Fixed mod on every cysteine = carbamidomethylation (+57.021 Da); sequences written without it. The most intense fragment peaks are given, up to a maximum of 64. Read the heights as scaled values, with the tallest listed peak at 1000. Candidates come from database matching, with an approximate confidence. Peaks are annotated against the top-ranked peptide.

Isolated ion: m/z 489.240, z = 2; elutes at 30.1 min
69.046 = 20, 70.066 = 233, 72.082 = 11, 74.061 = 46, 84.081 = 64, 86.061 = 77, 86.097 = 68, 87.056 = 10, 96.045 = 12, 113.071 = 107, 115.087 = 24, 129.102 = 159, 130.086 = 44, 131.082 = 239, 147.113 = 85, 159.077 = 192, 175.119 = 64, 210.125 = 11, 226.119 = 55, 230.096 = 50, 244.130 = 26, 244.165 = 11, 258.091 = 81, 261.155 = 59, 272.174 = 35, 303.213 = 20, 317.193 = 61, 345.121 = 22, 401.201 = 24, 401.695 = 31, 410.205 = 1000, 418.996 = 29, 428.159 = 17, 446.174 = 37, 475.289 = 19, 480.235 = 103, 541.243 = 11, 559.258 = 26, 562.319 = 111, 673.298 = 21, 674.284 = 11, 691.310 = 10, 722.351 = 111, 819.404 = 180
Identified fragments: 147.113 -> y1 +K | 261.155 -> y2 +N | 475.289 -> y4 +TL | 562.319 -> y5 +S | 722.351 -> y6 +C | 819.404 -> y7 +P | 410.205 -> y7++ | 159.077 -> b2 +GT | 129.102 -> y1-H2O | 130.086 -> y1-NH3 | 244.130 -> y2-NH3 | 401.201 -> y7-H2O++ | 401.695 -> y7-NH3++ | 131.082 -> a2 | 480.235 -> prec-H2O++ | 230.096 -> internal PC-CO | 258.091 -> internal PC | 345.121 -> internal PCS | 446.174 -> internal TPCS | 559.258 -> internal PCSTL | 673.298 -> internal PCSTLN | 70.066 -> P immonium | 74.061 -> T immonium | 84.081 -> K-NH3 immonium | 86.097 -> L/I immonium | 87.056 -> N immonium
Best candidate: GTPCSTLNK (prob. 99%)
Monoisotopic mass: 976.4648 Da; Intensity explained: 84%; Protein match: Probable acyl-CoA thiolase (PA2553, Q9I0T1); Observed mass: 976.465 Da; Order not fixed by the main ion series: G1-T2, T6-L7

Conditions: The sample is from Pseudomonas aeruginosa PAO1. Sample conditions: strain: PAO1; material: cell lysate; medium: iron-starvation medium. Peptides were produced with trypsin as the protease. Acquired on Q Exactive.